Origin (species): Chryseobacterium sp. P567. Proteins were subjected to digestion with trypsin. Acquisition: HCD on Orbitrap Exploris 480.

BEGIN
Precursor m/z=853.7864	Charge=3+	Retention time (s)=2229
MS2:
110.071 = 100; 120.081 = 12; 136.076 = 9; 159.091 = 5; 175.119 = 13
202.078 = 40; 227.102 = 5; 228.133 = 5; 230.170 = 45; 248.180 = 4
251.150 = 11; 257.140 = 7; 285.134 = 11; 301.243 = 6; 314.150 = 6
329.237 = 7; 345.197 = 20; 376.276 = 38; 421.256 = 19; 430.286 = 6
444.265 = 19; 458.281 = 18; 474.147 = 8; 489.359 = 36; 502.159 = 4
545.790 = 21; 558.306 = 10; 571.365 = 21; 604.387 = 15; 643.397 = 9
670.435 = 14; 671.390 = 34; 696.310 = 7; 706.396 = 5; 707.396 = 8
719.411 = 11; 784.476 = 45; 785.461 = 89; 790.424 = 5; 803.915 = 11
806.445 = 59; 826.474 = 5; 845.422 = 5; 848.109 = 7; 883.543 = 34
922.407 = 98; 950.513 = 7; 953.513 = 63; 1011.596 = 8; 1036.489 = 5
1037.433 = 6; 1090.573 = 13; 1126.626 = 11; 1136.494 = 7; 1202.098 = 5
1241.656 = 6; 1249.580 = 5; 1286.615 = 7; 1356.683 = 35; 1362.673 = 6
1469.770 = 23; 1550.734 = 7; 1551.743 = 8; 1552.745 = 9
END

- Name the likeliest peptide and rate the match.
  {"(+229.16)-VDGGILVQDN(+0.98)DLHFSDDIK(+229.16)": "very strong, 98%"}

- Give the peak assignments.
  H immonium (110.07); F immonium (120.08); internal VQ (228.13); cleaved tag (230.17); internal LH (251.15); internal HF-CO (257.14); internal HF (285.13); a1 (301.24); b1 (329.24); y1 (376.28); b2 (444.27); internal QDN(+0.98)D (474.15); y2 (489.36); y7²⁺ (545.79); b4 (558.31); y3 (604.39); a5 (643.40); b5 (671.39); y4 (719.41); b6 (784.48); b13²⁺ (803.92); y5 (806.45); parent-NH3³⁺ (848.11); b7 (883.54); y6 (953.51); b8 (1011.60); y7 (1090.57); b9 (1126.63); b10 (1241.66); b11 (1356.68); b12 (1469.77)

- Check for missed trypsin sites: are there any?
  The peptide contains none.

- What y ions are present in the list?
  y1, y2, y3, y4, y5, y6 and y7.